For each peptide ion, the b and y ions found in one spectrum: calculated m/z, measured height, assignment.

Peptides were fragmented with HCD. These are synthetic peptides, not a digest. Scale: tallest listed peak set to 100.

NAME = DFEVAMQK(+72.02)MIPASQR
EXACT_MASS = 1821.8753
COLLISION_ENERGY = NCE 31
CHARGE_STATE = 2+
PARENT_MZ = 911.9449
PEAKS
175.119, int 100 y1; 263.103, int 20 b2; 392.145, int 46 b3; 491.214, int 5 b4; 558.299, int 95 y5;
562.251, int 28 b5; 671.383, int 23 y6; 693.291, int 2 b6; 802.424, int 36 y7; 821.350, int 6 b7;
1002.540, int 15 y8; 1021.466, int 7 b8; 1130.599, int 25 y9; 1152.506, int 5 b9; 1261.639, int 8 y10;
1332.676, int 2 y11; 1433.680, int 3 b12

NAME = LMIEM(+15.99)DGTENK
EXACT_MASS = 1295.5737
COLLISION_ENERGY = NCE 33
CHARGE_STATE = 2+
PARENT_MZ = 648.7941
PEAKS
147.113, int 43 y1; 245.132, int 100 b2; 261.156, int 32 y2; 358.216, int 6 b3; 405.669, int 4 y7^2;
470.190, int 5 y8^2; 487.258, int 6 b4; 491.246, int 8 y4; 526.732, int 9 y9^2; 548.267, int 34 y5;
663.294, int 32 y6; 810.330, int 49 y7; 939.372, int 76 y8; 1052.456, int 75 y9; 1183.497, int 18 y10

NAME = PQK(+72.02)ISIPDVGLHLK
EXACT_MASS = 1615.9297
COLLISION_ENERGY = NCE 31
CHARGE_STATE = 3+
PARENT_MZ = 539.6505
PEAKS
147.113, int 100 y1; 226.119, int 16 b2; 260.197, int 43 y2; 313.679, int 10 b5^2; 333.719, int 1 y6^2;
391.232, int 3 y7^2; 426.235, int 47 b3; 439.758, int 43 y8^2; 510.340, int 7 y4; 567.361, int 23 y5;
596.358, int 1 y11^2; 626.351, int 43 b5; 666.430, int 26 y6; 739.435, int 3 b6; 781.457, int 25 y7;
836.488, int 11 b7; 878.509, int 47 y8; 951.515, int 2 b8; 991.594, int 1 y9